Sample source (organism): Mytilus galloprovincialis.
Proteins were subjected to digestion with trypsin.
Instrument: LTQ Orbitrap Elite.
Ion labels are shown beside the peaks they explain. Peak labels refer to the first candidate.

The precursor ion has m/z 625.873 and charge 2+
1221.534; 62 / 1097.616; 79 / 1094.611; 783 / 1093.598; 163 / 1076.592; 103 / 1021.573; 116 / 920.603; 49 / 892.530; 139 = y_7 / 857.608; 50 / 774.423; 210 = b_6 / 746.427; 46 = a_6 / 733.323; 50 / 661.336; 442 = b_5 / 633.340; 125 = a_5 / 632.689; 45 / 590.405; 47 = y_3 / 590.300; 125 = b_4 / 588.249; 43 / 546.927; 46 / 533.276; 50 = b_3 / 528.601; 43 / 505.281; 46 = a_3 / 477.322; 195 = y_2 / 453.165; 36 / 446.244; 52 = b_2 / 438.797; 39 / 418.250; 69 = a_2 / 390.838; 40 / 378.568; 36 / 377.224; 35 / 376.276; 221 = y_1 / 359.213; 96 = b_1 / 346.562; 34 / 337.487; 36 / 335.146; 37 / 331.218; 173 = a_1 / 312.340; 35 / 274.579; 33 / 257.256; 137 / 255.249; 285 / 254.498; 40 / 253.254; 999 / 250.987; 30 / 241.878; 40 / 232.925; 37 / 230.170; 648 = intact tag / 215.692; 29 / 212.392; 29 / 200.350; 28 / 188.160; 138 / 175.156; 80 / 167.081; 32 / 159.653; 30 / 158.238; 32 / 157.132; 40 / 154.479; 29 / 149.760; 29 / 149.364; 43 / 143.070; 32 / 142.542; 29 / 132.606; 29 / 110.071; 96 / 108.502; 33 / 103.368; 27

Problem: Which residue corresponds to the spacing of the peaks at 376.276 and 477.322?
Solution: Subtraction gives 101.046, which matches the residue mass of threonine (T) (101.048).

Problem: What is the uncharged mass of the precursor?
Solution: Computed: 1249.731 Da. Method: (m/z − 1.00728) × 2.

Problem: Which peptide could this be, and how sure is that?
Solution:
- [TMT6plex]-ESSGAITK[TMT6plex] (confidence 99%)

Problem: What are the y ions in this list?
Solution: y1, y2, y3 and y7.

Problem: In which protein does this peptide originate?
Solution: Vitellogenin domain-containing protein (MGAL_10B076141, A0A8B6HLJ4), residues 260 to 267 (shared; other genes: 1).